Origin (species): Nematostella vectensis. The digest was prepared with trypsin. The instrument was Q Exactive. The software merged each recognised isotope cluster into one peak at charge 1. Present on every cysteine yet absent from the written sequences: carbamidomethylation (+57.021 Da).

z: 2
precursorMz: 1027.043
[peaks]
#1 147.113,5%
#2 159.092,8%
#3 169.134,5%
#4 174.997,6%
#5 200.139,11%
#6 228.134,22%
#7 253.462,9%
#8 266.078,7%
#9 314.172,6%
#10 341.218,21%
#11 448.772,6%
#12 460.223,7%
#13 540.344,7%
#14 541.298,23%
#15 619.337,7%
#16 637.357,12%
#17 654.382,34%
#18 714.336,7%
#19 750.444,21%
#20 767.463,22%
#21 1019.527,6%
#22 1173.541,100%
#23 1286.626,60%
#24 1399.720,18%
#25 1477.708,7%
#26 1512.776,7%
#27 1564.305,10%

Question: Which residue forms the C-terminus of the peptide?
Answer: K, that is, lysine.

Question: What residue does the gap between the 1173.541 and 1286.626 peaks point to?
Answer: gap=113.085; residue=leucine or isoleucine (L/I); residue mass=113.084

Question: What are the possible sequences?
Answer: {"NILAELIIPYAQMLCYK": "secure, 99%"}

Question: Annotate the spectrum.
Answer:
147.113 y1
714.336 y5
1173.541 y9
1286.626 y10
1399.720 y11
228.134 b2
341.218 b3
541.298 b5
654.382 b6
767.463 b7
637.357 b6-NH3
750.444 b7-NH3
200.139 a2
314.172 int(LAE)

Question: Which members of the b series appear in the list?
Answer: b2, b3, b5, b6 and b7.

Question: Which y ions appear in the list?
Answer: y1, y5, y9, y10 and y11.

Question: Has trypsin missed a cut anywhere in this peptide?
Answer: It has none.